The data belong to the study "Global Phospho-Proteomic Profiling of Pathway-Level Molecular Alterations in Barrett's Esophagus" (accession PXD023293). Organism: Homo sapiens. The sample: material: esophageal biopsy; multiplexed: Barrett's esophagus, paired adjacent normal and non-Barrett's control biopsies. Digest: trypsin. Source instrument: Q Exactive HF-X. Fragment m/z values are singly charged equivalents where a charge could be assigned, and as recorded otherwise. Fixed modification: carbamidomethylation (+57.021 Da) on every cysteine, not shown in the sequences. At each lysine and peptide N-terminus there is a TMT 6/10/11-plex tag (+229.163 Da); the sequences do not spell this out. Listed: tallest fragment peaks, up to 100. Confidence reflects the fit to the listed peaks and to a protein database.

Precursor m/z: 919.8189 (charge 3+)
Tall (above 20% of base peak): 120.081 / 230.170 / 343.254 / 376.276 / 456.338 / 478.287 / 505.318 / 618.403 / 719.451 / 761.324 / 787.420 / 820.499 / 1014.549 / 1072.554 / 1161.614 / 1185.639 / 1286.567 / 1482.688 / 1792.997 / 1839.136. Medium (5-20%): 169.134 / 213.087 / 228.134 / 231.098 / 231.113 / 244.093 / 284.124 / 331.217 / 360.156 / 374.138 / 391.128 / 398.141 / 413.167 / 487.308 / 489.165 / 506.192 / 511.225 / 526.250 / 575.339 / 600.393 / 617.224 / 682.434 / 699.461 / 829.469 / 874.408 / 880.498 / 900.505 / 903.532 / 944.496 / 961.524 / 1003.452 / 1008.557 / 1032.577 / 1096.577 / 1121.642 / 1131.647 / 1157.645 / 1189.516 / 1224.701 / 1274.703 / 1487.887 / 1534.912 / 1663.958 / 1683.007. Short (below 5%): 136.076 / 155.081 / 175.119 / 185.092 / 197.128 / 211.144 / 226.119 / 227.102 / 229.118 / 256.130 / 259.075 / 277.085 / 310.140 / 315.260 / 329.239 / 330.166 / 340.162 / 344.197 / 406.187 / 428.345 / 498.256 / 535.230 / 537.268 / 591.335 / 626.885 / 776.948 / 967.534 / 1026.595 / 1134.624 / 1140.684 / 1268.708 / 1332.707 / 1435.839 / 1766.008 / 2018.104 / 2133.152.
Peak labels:
- 120.081: imm. F
- 230.170: cleaved tag
- 315.260: a1
- 330.166: int(TEV)
- 343.254: b1
- 374.138: int(PEM(+15.99))
- 376.276: y1
- 391.128: int(M(+15.99)DQ)
- 428.345: a2
- 456.338: b2
- 487.308: y2-H2O
- 489.165: int(PEM(+15.99)D)
- 505.318: y2
- 600.393: y3-H2O
- 617.224: int(PEM(+15.99)DQ)
- 618.403: y3
- 682.434: b4
- 719.451: y4
- 820.499: y5
- 829.469: b5
- 880.498: b6-CH4SO
- 903.532: y6-CH4SO
- 944.496: b6
- 967.534: y6
- 1008.557: b7-CH4SO
- 1032.577: y7-CH4SO
- 1072.554: b7
- 1096.577: y7
- 1121.642: b8-CH4SO
- 1131.647: y8-CH4SO
- 1157.645: a8
- 1185.639: b8
- 1268.708: b9-CH4SO
- 1332.707: b9
Sequences that fit:
1. LIPEM(+15.99)DQIFTEVEM(+15.99)TTLEK | 99%
Molecular formula: C116[13C]8H203N23[15N]2O40S2; Precursor error: +2.9 ppm; Protein: Hypoxia up-regulated protein 1 (HYOU1, Q9Y4L1); Taxon: Homo sapiens; Residues the ladder does not order: P3-E4, T10-V12